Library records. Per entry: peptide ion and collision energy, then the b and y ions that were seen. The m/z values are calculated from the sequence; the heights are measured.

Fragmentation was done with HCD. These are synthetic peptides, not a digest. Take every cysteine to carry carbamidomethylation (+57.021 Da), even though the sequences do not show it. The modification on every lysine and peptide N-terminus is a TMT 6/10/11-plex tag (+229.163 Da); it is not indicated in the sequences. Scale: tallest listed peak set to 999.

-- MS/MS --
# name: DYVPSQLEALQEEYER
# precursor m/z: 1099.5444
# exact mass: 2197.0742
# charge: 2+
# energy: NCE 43
175.119 (220) y1
304.162 (30) y2
345.197 (999) b1
467.225 (120) y3
508.260 (649) b2
596.267 (70) y4
607.329 (290) b3
725.310 (30) y5
791.414 (20) b5
853.369 (30) y6
919.472 (70) b6
1037.490 (80) y8
1166.532 (30) y9
1279.616 (30) y10
1494.707 (20) y12
1591.760 (70) y13

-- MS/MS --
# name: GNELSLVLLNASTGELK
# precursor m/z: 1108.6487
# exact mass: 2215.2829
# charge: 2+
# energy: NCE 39
287.192 (130) b1
376.276 (809) y1
401.235 (120) b2
489.360 (509) y2
530.277 (819) b3
643.361 (519) b4
675.424 (350) y4
730.393 (839) b5
776.472 (270) y5
843.477 (989) b6
863.504 (330) y6
934.541 (220) y7
942.546 (999) b7
1048.584 (370) y8
1055.630 (689) b8
1161.668 (230) y9
1168.714 (240) b9
1274.752 (270) y10
1282.757 (170) b10
1373.820 (160) y11

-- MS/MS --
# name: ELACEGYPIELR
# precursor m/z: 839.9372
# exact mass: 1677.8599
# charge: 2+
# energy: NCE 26
175.119 (450) y1
288.203 (999) y2
359.213 (649) b1
417.246 (60) y3
472.297 (420) b2
543.334 (310) b3
627.382 (360) y5
703.365 (150) b4
790.446 (100) y6
832.407 (509) b5
847.467 (549) y7
889.429 (300) b6
976.510 (120) y8
1052.492 (959) b7
1136.541 (360) y9
1207.578 (450) y10
1262.629 (160) b9
1320.662 (460) y11
1391.671 (589) b10
1504.755 (210) b11

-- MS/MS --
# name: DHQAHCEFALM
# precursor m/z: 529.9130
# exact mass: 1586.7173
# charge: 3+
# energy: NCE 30
150.058 (649) y1
263.142 (150) y2
345.197 (50) b1
409.709 (110) b5(2+)
482.256 (30) b2
489.724 (200) b6(2+)
553.742 (30) y9(2+)
554.246 (689) b7(2+)
610.315 (40) b3
627.780 (879) b8(2+)
663.298 (999) b9(2+)
681.352 (70) b4
719.840 (60) b10(2+)
818.411 (50) b5

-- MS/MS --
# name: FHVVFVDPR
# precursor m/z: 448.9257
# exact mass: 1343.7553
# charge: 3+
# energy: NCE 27
175.119 (50) y1
257.652 (100) b2(2+)
272.172 (999) y2
307.187 (250) b3(2+)
356.721 (270) b4(2+)
377.239 (20) b1
430.255 (160) b5(2+)
479.789 (20) b6(2+)
486.267 (20) y4
514.298 (300) b2
537.303 (200) b7(2+)
613.366 (150) b3
633.336 (90) y5
712.434 (90) b4
732.404 (50) y6
859.503 (10) b5

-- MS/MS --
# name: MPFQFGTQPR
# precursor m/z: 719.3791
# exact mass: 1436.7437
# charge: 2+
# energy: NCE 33
175.119 (40) y1
272.172 (130) y2
361.211 (999) b1
400.230 (20) y3
458.263 (20) b2
501.278 (10) y4
539.277 (60) y9(2+)
558.299 (70) y5
605.332 (60) b3
705.368 (130) y6
733.390 (150) b4
833.426 (80) y7
880.459 (50) b5
937.480 (30) b6
980.495 (50) y8
1038.528 (50) b7
1077.548 (939) y9
1166.587 (80) b8

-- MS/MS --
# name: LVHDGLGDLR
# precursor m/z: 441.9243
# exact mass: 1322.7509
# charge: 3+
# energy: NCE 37
175.119 (430) y1
288.203 (929) y2
290.194 (190) b3(2+)
343.254 (759) b1
347.708 (70) b4(2+)
376.219 (80) b5(2+)
442.323 (999) b2
460.251 (130) y4
461.271 (30) b7(2+)
518.785 (40) b8(2+)
573.336 (60) y5
579.382 (120) b3
630.357 (420) y6
745.384 (200) y7

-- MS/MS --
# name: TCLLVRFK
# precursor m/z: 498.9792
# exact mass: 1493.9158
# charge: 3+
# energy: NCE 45
331.218 (210) b1
340.226 (20) y3(2+)
376.276 (390) y1
389.760 (20) y4(2+)
446.303 (20) y5(2+)
486.797 (60) b6(2+)
491.249 (999) b2
502.845 (30) y6(2+)
523.344 (470) y2
582.860 (40) y7(2+)
604.333 (679) b3
679.445 (20) y3
717.417 (370) b4
778.514 (20) y4
816.485 (100) b5
891.598 (20) y5
1004.682 (20) y6
1119.655 (10) b7